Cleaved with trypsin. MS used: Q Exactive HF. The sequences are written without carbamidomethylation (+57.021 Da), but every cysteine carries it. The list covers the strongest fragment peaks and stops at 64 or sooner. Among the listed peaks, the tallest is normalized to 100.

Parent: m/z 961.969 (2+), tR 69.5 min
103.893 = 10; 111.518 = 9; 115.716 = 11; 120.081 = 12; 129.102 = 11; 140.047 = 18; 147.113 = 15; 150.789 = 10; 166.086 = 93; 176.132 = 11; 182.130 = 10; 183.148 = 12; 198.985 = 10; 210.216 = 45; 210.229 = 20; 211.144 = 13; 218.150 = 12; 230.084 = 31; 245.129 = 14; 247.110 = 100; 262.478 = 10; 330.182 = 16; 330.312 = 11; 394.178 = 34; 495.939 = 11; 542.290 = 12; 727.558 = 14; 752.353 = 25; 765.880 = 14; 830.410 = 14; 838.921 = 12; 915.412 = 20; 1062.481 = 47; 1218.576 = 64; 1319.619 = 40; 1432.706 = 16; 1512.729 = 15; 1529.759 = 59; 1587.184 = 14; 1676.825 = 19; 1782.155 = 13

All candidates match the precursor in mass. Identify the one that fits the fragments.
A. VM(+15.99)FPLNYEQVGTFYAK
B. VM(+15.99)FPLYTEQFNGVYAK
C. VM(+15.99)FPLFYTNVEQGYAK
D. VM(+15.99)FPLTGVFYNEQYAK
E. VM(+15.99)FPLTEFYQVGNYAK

D fits best.

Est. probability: 0.99
Assigned peaks:
mz,ion
247.11,b2
1218.58,y10
1529.76,y13
1062.48,y8
1319.62,y11
394.18,b3
752.35,y6
915.41,y7
1676.83,y14
330.18,b3-CH4SO
1432.71,y12
147.11,y1
1512.73,y13-NH3
245.13,int FP
830.41,y14-NH3 2+
211.14,int PL
120.08,imm. F
838.92,y14 2+
183.15,int PL-CO
218.15,y2
129.10,y1-H2O